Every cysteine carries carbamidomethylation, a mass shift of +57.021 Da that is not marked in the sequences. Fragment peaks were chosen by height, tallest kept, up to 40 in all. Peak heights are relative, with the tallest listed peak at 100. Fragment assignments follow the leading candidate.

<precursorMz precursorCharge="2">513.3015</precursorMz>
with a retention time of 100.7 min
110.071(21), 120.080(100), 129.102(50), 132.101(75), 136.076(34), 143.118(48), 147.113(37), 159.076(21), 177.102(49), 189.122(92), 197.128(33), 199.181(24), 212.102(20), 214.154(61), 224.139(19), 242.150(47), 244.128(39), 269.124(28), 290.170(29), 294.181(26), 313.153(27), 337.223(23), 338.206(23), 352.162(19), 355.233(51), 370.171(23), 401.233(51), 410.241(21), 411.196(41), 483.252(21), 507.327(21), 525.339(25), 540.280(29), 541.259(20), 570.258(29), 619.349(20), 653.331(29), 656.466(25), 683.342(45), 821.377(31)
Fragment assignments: 132.101 = y1, 189.122 = y2, 290.170 = y3, 242.150 = b2, 355.233 = b3, 525.339 = b5, 483.252 = y5-H2O, 540.280 = y6-H2O, 541.259 = y6-NH3, 224.139 = b2-H2O, 337.223 = b3-H2O, 338.206 = b3-NH3, 507.327 = b5-H2O, 214.154 = a2, 269.124 = GPN internal, 313.153 = PNT internal, 370.171 = GPNT internal
Best hit: QILLGPNTGL, confident, 99%
Mods: none; Chemical formula: C46H80N12O14; Monoisotopic mass: 1024.5917 Da; Error: -3.2 ppm; Cleavage: one end was not made by the enzyme

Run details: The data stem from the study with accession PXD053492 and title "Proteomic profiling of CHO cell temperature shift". Species sampled: Cricetulus griseus. Experimental condition: strain: CHO-K1 (monoclonal antibody producing); material: cells; medium: SFM-II; treatment: temperature shift to 31 °C. The peptides result from digestion with trypsin. For these measurements the instrument was Orbitrap Eclipse and fragmentation was done by HCD.